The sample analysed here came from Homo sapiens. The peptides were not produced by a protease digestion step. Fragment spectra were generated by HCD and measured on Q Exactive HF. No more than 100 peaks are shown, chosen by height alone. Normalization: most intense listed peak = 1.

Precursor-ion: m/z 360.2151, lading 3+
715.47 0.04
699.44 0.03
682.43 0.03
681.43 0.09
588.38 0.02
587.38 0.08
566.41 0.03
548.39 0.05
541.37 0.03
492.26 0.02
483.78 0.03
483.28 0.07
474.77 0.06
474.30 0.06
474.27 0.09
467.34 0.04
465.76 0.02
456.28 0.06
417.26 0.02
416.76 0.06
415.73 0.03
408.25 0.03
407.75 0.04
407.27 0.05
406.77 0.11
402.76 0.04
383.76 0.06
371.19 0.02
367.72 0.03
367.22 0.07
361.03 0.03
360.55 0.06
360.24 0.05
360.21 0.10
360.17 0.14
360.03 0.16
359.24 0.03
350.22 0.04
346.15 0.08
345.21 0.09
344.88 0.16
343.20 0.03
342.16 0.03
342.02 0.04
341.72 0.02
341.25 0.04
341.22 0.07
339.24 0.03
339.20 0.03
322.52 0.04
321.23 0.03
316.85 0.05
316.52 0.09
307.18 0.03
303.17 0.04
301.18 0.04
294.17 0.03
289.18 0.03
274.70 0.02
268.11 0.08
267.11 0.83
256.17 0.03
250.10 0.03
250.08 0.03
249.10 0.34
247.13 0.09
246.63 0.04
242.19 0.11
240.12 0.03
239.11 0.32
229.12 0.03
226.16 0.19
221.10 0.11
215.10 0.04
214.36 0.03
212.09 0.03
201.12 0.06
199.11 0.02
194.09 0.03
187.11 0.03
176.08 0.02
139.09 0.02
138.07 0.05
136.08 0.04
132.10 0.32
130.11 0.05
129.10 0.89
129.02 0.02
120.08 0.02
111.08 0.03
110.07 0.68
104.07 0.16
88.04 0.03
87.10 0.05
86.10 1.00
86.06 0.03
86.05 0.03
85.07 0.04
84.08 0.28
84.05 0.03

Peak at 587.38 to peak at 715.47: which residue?
The difference is 128.09, which corresponds to lysine (K), residue mass 128.09.

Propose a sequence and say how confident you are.
* HEPKLKVDL, 0.99

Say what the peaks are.
86.10,immonium L/I
267.11,b2
110.07,immonium H
249.10,b2-18
239.11,a2
132.10,y1
84.08,immonium K-17
226.16,int PK
406.77,y7^2
242.19,int KL
360.21,precursor^3
247.13,y2
474.27,b8^2
681.43,int PKLKVD
346.15,b3-18
587.38,y5
268.11,b2 iso1
367.22,b6^2
474.77,b8^2 iso1
416.76,b7^2
360.55,precursor^3 iso1
474.30,y4
456.28,y4-18
407.27,y7^2 iso1
87.10,immonium L/I iso1
407.75,b7-18^2
303.17,b5^2
715.47,y6
246.63,b4^2
341.25,int LKV
467.34,int PKLK
215.10,int VD
339.24,int PKL
111.08,immonium H iso1
240.12,a2 iso1
566.41,int PKLKV
294.17,b5-18^2
187.11,int VD-28
229.12,y2-18
88.04,immonium D
343.20,int KVD
682.43,int PKLKVD iso1
250.10,b2-18 iso1
408.25,b7-18^2 iso1
84.05,immonium E-18
367.72,b6^2 iso1
417.26,b7^2 iso1
465.76,b8-17^2
492.26,b4
588.38,y5 iso1

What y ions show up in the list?
y1, y2, y4, y5, y6 and y7.

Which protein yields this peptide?
Kinesin-like protein KIF2C (KIF2C, Q99661), residues 292 to 300.